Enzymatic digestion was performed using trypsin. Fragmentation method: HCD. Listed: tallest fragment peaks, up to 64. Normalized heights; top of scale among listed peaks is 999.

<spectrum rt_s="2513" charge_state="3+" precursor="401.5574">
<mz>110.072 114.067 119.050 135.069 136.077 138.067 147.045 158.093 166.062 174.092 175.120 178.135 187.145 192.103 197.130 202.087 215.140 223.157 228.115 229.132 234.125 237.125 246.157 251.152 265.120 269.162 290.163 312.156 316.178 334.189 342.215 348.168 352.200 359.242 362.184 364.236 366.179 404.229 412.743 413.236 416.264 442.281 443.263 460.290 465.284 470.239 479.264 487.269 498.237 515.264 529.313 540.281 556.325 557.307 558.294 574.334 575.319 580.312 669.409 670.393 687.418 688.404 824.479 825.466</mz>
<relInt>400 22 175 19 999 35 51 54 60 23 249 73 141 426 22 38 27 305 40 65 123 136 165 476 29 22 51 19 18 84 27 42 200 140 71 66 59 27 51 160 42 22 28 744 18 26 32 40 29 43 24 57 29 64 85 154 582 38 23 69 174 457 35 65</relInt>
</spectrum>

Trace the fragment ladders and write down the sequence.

In neutral form, the 3+ precursor at m/z 401.5574 has a mass of 1201.650 Da.

y series, C-terminal end first, starting from the mass of water plus a proton (19.018):
y1 175.120: +156.102 = R
y2 246.157: +71.037 = A
y3 359.242: +113.085 = L/I
y4 460.290: +101.048 = T
y5 575.319: +115.029 = tentatively D
y6 688.404: +113.085 = L/I
y7 825.466: +137.062 = H
MH+ exceeds the last y ion by 377.19, corresponding to residues not identified by this step

With a proton (1.007) as the starting point, the b ladder from the N-terminus reads:
b2 265.120: +264.113 = a gap, perhaps T + Y
b4 515.264: +250.144 = a gap, perhaps H + L/I

Between the cleavages of b 265.120 and y 825.466, by the precursor mass: 113.08 = L/I

Combined: [gap 264.113]LHL[gap 115.029]TLAR. These steps give only the mass of each gap. L = Leu or Ile.

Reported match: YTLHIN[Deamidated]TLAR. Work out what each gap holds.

YT accounts for the 264.113 gap (calc. 264.111).
N[Deamidated] accounts for the 115.029 gap (calc. 115.027).
Calculated mass 1201.646 Da; observed 1201.650 Da.

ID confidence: 99%
Ion assignments: immonium H = 110.072 | immonium Y = 136.077 | y1-NH3 = 158.093 | y1 = 175.120 | internal TL-CO = 187.145 | internal TL-H2O = 197.130 | internal TL = 215.140 | internal LH-CO = 223.157 | y2-NH3 = 229.132 | a2 = 237.125 | y2 = 246.157 | internal LH = 251.152 | b2 = 265.120 | internal TLH-H2O = 334.189 | y3-NH3 = 342.215 | internal TLH = 352.200 | y3 = 359.242 | internal LHI = 364.236 | internal HIN[Deamidated] = 366.179 | y7-H2O++ = 404.229 | y7++ = 413.236 | y4-H2O = 442.281 | y4-NH3 = 443.263 | y4 = 460.290 | internal TLHI = 465.284 | internal LHIN[Deamidated] = 479.264 | a4 = 487.269 | b4 = 515.264 | y5-H2O = 557.307 | y5-NH3 = 558.294 | y5 = 575.319 | y6-H2O = 670.393 | y6 = 688.404 | y7 = 825.466